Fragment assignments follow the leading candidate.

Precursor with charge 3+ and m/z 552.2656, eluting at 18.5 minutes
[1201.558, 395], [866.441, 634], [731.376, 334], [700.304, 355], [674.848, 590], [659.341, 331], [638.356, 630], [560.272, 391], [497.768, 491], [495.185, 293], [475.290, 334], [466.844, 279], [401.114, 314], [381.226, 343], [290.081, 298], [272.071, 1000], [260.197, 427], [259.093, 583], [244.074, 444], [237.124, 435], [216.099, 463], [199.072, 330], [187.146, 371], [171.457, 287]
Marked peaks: 216.099 int NT, 259.093 int EE, 260.197 y2+, 272.071 b2-H2O+, 290.081 b2+, 401.114 b3-H2O+, 475.290 y4+, 497.768 y8++, 638.356 y5+, 674.848 y11-NH3++, 866.441 y7+
Proposed sequence: EC[Carbamidomethyl]EELKNNYNTIK [0.99]
Mods: carbamidomethylation on C2 | Molecular formula: C69H111N19O26S | Theoretical neutral mass: 1653.7668 Da | Explained intensity: 56% | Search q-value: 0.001 | Measured neutral mass: 1653.775 Da

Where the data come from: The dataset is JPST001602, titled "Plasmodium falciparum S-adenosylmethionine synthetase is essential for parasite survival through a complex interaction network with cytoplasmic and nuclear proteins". Experimental condition: organism: Plasmodium falciparum; strain: NF54; extract: streptavidin pull-down of biotinylated proteins; method: nanoLC-MS/MS Orbitrap Exploris 480 DDA positive mode. The digestion used trypsin. Acquired with HCD fragmentation.